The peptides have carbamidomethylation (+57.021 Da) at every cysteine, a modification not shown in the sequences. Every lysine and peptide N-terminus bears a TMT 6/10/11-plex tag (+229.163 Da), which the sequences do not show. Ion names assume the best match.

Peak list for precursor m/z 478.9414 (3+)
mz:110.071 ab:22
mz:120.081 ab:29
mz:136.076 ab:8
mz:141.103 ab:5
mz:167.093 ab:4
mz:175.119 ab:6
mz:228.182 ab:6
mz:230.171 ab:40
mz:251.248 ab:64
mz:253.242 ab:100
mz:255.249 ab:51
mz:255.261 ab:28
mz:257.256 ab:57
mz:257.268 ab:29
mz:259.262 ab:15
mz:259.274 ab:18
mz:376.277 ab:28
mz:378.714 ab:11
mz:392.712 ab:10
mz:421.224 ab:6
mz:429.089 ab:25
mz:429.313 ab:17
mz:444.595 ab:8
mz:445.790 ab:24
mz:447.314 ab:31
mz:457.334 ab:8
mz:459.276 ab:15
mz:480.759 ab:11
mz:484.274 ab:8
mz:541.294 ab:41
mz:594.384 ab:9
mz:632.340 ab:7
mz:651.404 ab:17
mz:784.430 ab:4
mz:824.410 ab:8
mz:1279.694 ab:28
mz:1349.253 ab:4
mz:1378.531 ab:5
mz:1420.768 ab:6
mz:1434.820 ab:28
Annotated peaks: 376.277 y1, 447.314 y2, 594.384 y3, 651.404 y4, 392.712 b5++, 421.224 b6++, 484.274 b2-NH3, 541.294 b3-NH3, 824.410 b6-NH3, 1434.820 precursor, 120.081 imm F, 230.171 tag ion
Matches:
#1 RDGPEGFAK (0.99)
PTMs: only the fixed ones
Matched intensity: 31%
Cleavage: one end was not made by the enzyme
Order taken from the database: R1-E5

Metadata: Organism: Cyprinodon variegatus. Sample details: run type: fraction series; material: liver; sex: male; TMT mix: 5 ethinyl estradiol 100 ng/L pools and 5 solvent control (DMSO) pools; time: 7 days exposure. Peptides were produced with trypsin as the protease. The mass spectrometer was LTQ Orbitrap Elite.